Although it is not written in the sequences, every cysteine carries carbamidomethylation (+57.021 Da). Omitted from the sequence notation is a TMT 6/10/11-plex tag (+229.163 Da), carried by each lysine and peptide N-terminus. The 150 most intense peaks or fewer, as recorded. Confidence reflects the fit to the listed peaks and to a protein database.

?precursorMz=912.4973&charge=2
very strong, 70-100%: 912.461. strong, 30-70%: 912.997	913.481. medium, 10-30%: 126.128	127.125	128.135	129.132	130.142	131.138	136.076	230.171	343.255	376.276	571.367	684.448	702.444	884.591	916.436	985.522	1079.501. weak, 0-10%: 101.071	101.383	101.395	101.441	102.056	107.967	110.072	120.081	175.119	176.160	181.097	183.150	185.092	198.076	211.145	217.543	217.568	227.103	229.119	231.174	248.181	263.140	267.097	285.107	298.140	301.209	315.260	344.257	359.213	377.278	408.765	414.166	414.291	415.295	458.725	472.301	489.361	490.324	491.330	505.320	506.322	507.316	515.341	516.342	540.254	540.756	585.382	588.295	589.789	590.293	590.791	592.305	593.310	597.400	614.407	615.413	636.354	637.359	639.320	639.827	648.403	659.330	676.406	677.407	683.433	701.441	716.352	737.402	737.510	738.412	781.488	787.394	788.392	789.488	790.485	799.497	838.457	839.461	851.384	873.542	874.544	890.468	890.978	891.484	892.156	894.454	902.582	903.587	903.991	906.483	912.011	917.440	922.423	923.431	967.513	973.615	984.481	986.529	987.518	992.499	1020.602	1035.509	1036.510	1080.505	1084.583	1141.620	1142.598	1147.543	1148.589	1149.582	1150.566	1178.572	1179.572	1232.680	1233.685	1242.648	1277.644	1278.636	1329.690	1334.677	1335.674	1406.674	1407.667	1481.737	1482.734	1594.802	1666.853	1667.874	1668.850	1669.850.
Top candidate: IFWLLAGSDSQTTR
Probability: 0.99
Chemical formula: C80[13C]4H131N20[15N]O24; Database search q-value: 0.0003; Protein match: Threonine synthase-like 2 (Thnsl2, Q5M7T9); Residues: 325-338; Taxon: Rattus norvegicus; Observed mass: 1822.980 Da; Residues whose order the peaks leave open: G7-D9, S10-T13
Matched peaks:
| m/z | ion |
|---|---|
| 175.12 | y1 |
| 592.31 | y5 |
| 851.38 | y8 |
| 922.42 | y9 |
| 1035.51 | y10 |
| 1148.59 | y11 |
| 1334.68 | y12 |
| 1481.74 | y13 |
| 343.26 | b1 |
| 490.32 | b2 |
| 676.41 | b3 |
| 789.49 | b4 |
| 902.58 | b5 |
| 973.62 | b6 |
| 1232.68 | b9 |
| 659.33 | y12-NH3(2+) |
| 315.26 | a1 |
| 648.40 | a3 |
| 903.99 | precursor-NH3(2+) |
| 101.07 | imm. Q |
| 120.08 | imm. F |
| 230.17 | whole tag |
| 126.13 | reporter ion |
| 127.13 | reporter ion |
| 128.14 | reporter ion |
| 129.13 | reporter ion |
| 130.14 | reporter ion |
| 131.14 | reporter ion |
| 231.17 | whole tag isotope |
| 344.26 | b1 isotope |
| 491.33 | b2 isotope |
| 593.31 | y5 isotope |
| 677.41 | b3 isotope |
| 790.49 | b4 isotope |
| 903.59 | b5 isotope |
| 923.43 | y9 isotope |
| 1036.51 | y10 isotope |
| 1233.69 | b9 isotope |
| 1335.67 | y12 isotope |
| 1482.73 | y13 isotope |

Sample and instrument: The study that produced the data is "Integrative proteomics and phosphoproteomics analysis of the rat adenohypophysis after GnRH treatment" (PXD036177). Material from Rattus norvegicus was analysed. Experimental condition: material: adenohypophysis; multiplexed conditions: negative control and GnRH (gonadorelin) treated. Digestion: trypsin. Acquisition details: instrument Q Exactive HF, fragmentation HCD.